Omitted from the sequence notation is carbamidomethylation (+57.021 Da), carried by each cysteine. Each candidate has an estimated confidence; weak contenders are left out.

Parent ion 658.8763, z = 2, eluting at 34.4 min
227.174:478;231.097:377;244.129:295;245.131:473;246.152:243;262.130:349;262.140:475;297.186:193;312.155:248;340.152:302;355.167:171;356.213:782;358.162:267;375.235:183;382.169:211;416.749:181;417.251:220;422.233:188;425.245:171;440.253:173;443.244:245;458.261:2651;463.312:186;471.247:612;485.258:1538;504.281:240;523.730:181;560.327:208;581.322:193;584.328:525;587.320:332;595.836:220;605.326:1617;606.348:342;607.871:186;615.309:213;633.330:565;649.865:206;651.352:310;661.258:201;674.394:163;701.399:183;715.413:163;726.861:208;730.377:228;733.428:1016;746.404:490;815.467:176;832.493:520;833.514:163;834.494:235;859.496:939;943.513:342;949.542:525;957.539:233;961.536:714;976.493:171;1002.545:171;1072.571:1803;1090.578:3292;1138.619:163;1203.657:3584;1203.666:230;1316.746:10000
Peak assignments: 262.140 = y2, 458.261 = y4, 605.326 = y5, 733.428 = y6, 832.493 = y7, 416.749 = y7(2+), 961.536 = y8, 1090.578 = y9, 1203.666 = y10, 227.174 = b2, 356.213 = b3, 485.258 = b4, 584.328 = b5, 859.496 = b7, 244.129 = y2-H2O, 440.253 = y4-H2O, 587.320 = y5-H2O, 715.413 = y6-H2O, 815.467 = y7-NH3, 943.513 = y8-H2O, 1072.571 = y9-H2O, 649.865 = p-H2O(2+), 1316.746 = p, 245.131 = int FP, 312.155 = int PVD, 340.152 = int EEV-H2O, 358.162 = int EEV, 471.247 = int LEEV, 504.281 = int EVKF
Assignment: ILEEVKFPVDK
How sure: 99%
Elemental formula: C62H101N13O18
Theoretical neutral mass: 1315.7388 Da
Precursor mass error: -0.5 ppm
Cleavages seen: 8 of 10
Neutral mass: 1315.738 Da
Residues the ladder does not order: P8-V9, D10-K11

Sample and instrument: The sample was sourced from Caulobacter vibrioides NA1000. Conditions of this sample: strain: NA1000; material: whole cells. Proteins were cut into peptides with trypsin. Data acquired on timsTOF Pro.